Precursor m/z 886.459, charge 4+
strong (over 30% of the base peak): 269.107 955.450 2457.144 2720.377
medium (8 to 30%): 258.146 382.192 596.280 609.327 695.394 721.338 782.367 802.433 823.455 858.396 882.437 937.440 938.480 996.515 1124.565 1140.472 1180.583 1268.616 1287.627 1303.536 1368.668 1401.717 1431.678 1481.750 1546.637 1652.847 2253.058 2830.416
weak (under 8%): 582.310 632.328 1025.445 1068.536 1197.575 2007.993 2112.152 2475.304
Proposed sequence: MHLSLLQPIIDRPGPWASVYAEIPHSTEDAAK (0.90)
Modified residues: none
Explained intensity: 52%
Bonds covered: 12 of 31
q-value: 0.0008
Source protein: Peptide chain release factor 1 (SRIMR7_36285, A0ABY3ZBE1)
Location: 1-32
Protein's organism: Streptomyces rimosus
Precursor neutral mass: 3541.807 Da
Stretches of unproven order: M1-H2, S4-L5, P8-V19, S26-K32
Peak identities:
258.146  internal ASV
269.107  b2+
382.192  b3+
582.310  b5+
695.394  b6+
721.338  y7+
823.455  b7+
858.396  y8+
937.440  y9-H2O+
955.450  y9+
1068.536  y10+
1197.575  y11+
1268.616  y12+
1431.678  y13+
2112.152  b19+
2475.304  b22+
2720.377  y25+
2830.416  y26-H2O+

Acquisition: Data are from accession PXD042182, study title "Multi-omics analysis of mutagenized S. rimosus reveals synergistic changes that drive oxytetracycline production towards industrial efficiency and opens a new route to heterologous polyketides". The specimen is from Streptomyces rimosus subsp. rimosus. Enzyme: trypsin. Acquisition was done on Q Exactive HF. Fragment peaks have been charge-reduced to 1+ wherever their charge could be determined.